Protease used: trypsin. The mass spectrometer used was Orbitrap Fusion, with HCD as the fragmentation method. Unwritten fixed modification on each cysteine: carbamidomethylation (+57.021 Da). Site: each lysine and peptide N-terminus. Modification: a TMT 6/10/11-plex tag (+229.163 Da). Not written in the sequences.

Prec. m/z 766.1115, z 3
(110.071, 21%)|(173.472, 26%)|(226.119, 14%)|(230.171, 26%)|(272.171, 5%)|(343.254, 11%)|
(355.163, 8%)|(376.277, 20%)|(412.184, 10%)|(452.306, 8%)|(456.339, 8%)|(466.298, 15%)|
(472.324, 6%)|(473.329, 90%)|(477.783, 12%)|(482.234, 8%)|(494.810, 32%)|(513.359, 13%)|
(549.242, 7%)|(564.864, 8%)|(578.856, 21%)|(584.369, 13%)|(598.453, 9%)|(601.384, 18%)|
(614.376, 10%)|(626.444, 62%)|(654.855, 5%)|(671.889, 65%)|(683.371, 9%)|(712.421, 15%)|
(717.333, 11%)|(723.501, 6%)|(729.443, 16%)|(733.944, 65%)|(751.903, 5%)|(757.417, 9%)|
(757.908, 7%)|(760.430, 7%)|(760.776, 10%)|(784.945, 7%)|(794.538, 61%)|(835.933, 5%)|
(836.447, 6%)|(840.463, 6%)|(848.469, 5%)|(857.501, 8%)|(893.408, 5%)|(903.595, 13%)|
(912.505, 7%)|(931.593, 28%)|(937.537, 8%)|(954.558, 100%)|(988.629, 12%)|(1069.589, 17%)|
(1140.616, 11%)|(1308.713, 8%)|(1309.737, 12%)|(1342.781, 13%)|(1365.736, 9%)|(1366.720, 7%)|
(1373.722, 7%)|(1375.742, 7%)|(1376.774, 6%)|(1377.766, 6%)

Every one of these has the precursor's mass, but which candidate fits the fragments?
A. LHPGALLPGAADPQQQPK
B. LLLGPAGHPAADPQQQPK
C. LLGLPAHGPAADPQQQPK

C
b and y ion matches: 20 for A, 26 for B and 31 for C.

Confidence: very high
Ion assignments: 110.071 = Imm-H | 226.119 = internal PQ | 230.171 = whole tag | 343.254 = b1 | 355.163 = internal PAAD | 376.277 = y1 | 412.184 = internal ADPQ | 456.339 = b2 | 466.298 = b7²⁺ | 473.329 = y2 | 477.783 = y6²⁺ | 482.234 = internal PQQQ | 494.810 = b8²⁺ | 513.359 = b3 | 578.856 = b10²⁺ | 584.369 = y3-NH3 | 598.453 = a4 | 601.384 = y3 | 614.376 = b11²⁺ | 626.444 = b4 | 654.855 = y10²⁺ | 671.889 = b12²⁺ | 683.371 = y11²⁺ | 712.421 = y4-NH3 | 723.501 = b5 | 729.443 = y4 | 751.903 = y12²⁺ | 760.430 = precursor-NH3³⁺ | 794.538 = b6 | 835.933 = y14²⁺ | 848.469 = b15²⁺ | 857.501 = y5 | 903.595 = a7 | 912.505 = b16²⁺ | 931.593 = b7 | 937.537 = y6-NH3 | 954.558 = y6 | 988.629 = b8 | 1069.589 = y7 | 1140.616 = y8 | 1308.713 = y10 | 1342.781 = b12 | 1365.736 = y11